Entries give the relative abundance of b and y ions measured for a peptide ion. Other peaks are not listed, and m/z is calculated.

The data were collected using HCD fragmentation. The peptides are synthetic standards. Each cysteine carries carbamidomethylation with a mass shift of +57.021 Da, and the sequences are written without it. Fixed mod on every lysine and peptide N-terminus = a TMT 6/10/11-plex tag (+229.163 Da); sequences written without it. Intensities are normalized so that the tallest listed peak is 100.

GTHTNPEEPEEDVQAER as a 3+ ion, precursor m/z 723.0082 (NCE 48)
175.119 67 y1
188.103 2 y3(2+)
263.153 59 b3(2+)
287.192 31 b1
304.162 12 y2
313.677 33 b4(2+)
359.180 1 y6(2+)
370.698 37 b5(2+)
375.199 20 y3
388.239 100 b2
419.224 14 b6(2+)
483.746 2 b7(2+)
503.257 14 y4
525.298 62 b3
602.326 76 y5
626.346 14 b4
717.353 18 y6
740.389 24 b5
846.395 16 y7
966.484 1 b7
975.438 10 y8
1072.491 29 y9
1201.533 3 y10
1330.576 2 y11
1427.629 1 y12

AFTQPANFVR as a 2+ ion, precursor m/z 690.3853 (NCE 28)
175.119 70 y1
274.187 3 y2
301.207 66 b1
421.256 7 y3
448.276 40 b2
535.299 4 y4
549.323 21 b3
677.382 100 b4
703.389 61 y6
831.447 12 y7
845.472 14 b6
932.495 27 y8
959.515 18 b7
1079.563 40 y9
1106.583 15 b8
1205.652 21 b9

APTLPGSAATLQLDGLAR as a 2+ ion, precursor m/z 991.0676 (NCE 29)
175.119 11 y1
246.156 1 y2
301.207 80 b1
398.260 3 b2
416.262 78 y4
499.308 23 b3
531.289 3 y5
612.392 54 b4
644.373 3 y6
685.375 13 y14(2+)
709.445 1 b5
741.917 4 y15(2+)
766.466 2 b6
772.431 5 y7
840.968 11 y17(2+)
853.498 4 b7
885.515 4 y8
924.535 5 b8
986.563 5 y9
995.572 5 b9
1057.600 7 y10
1096.620 4 b10
1128.637 5 y11
1209.704 4 b11
1215.669 4 y12
1272.691 8 y13
1337.763 3 b12
1369.743 100 y14
1450.847 2 b13
1482.828 7 y15
1565.874 20 b14
1583.875 4 y16
1680.928 60 y17
1807.016 3 b17

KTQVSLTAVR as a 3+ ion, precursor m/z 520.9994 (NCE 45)
175.119 100 y1
274.187 8 y2
294.218 7 b1(2+)
344.742 13 b2(2+)
345.224 6 y3
408.771 52 b3(2+)
446.272 13 y4
458.305 42 b4(2+)
501.821 83 b5(2+)
558.363 26 b6(2+)
559.356 11 y5
608.887 15 b7(2+)
646.388 25 y6
693.940 4 b9(2+)
745.457 15 y7
816.534 6 b3
873.515 11 y8
974.563 20 y9
1002.635 3 b5

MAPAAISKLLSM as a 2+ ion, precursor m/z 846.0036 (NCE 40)
237.090 2 y2
361.211 100 b1
432.248 73 b2
529.301 4 b3
600.338 17 b4
614.878 35 b8(2+)
727.962 10 b10(2+)
771.478 3 b11(2+)
784.459 11 b6
820.516 7 y5
871.491 5 b7
907.548 13 y6
1020.632 4 y7
1091.670 4 y8
1162.707 3 y9
1259.760 12 y10
1330.797 4 y11

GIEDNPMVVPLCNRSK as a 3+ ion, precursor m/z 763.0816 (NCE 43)
287.192 36 b1
310.208 1 y3(2+)
367.230 3 y4(2+)
376.276 19 y1
400.276 26 b2
447.245 1 y5(2+)
463.308 17 y2
529.318 20 b3
552.313 13 y7(2+)
601.847 4 y8(2+)
619.409 2 y3
644.345 67 b4
733.452 3 y4
758.388 100 b5
765.428 3 y11(2+)
855.441 8 b6
893.482 2 y5
986.481 13 b7
1006.567 2 y6
1085.550 5 b8
1103.619 27 y7
1184.618 2 b9
1202.688 9 y8
1301.756 4 y9
1432.797 2 y10
1529.849 2 y11

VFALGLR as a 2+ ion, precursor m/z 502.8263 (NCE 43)
175.119 96 y1
288.203 6 y2
329.239 50 b1
345.224 11 y3
458.309 10 y4
476.307 62 b2
529.346 12 y5
547.344 100 b3
660.428 28 b4
676.414 37 y6
717.450 55 b5

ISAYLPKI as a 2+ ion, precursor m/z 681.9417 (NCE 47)
343.254 50 b1
430.286 74 b2
489.360 16 y2
501.323 100 b3
586.413 95 y3
664.387 71 b4
699.497 9 y4
777.471 14 b5
862.560 2 y5
1020.629 2 y7

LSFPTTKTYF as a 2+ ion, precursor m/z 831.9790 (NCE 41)
343.254 72 b1
430.286 100 b2
577.355 49 b3
617.384 13 b7(2+)
667.908 7 b8(2+)
674.407 4 b4
749.440 3 b9(2+)
775.455 8 b5
787.455 16 y4
876.503 7 b6
888.503 13 y5
989.551 4 y6
1086.603 35 y7
1233.672 7 y8
1320.704 9 y9

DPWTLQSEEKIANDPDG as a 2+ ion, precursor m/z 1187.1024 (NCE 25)
345.197 3 b1
893.493 2 b11(2+)
929.012 1 b12(2+)
1043.547 14 b14(2+)
1149.586 4 b16(2+)
1187.611 100 y9

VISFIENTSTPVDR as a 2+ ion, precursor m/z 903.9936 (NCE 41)
175.119 100 y1
290.146 7 y2
329.239 98 b1
389.214 2 y3
442.323 39 b2
486.267 32 y4
529.355 44 b3
587.315 6 y5
674.347 9 y6
676.423 41 b4
775.394 6 y7
789.507 23 b5
889.437 15 y8
918.550 18 b6
1018.480 7 y9
1032.593 7 b7
1131.564 6 y10
1133.640 2 b8
1220.672 1 b9
1278.632 5 y11
1365.664 10 y12
1478.749 9 y13
1632.868 2 b13

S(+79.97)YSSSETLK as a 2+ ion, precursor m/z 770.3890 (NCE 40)
376.276 100 y1
397.169 24 b1
489.360 33 y2
590.407 36 y3
719.450 12 y4
806.482 13 y5
893.514 12 y6
980.546 13 y7
1143.609 7 y8